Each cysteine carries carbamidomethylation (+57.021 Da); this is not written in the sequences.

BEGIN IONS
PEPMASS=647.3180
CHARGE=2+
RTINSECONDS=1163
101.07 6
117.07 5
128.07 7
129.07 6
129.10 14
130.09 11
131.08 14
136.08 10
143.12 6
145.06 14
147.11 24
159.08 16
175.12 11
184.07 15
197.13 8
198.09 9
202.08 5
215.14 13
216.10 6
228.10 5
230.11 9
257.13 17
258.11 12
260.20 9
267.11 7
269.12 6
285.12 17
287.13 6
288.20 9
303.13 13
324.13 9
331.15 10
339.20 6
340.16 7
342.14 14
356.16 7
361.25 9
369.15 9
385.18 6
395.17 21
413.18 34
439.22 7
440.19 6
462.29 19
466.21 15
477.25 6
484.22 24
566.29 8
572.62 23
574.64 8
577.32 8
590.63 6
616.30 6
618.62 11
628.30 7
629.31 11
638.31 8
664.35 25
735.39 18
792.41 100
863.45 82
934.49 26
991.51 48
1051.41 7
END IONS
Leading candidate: GSGTGAAGASDTTIK, probability 0.99
Mods: none | Precursor mass error: +0.5 ppm | Matched intensity: 72% | Bond coverage: 13 of 14 | Neutral mass: 1292.621 Da
Peak identities:
  147.11 y1
  260.20 y2
  361.25 y3
  462.29 y4
  577.32 y5
  664.35 y6
  735.39 y7
  792.41 y8
  863.45 y9
  934.49 y10
  991.51 y11
  145.06 b2
  202.08 b3
  303.13 b4
  129.10 y1-H2O
  130.09 y1-NH3
  566.29 y13-H2O 2+
  184.07 b3-H2O
  285.12 b4-H2O
  342.14 b5-H2O
  413.18 b6-H2O
  484.22 b7-H2O
  117.07 a2
  638.31 precursor-H2O 2+
  101.07 int. GA-CO
  129.07 int. GA
  131.08 int. GT-CO
  159.08 int. GT
  197.13 int. TI-H2O
  198.09 int. GTG-H2O
  215.14 int. TI
  216.10 int. GTG
  230.11 int. TGA
  257.13 int. GAAG
  287.13 int. GTGA

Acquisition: Species sampled: Homo sapiens. Protease used: trypsin. Frag. method: HCD.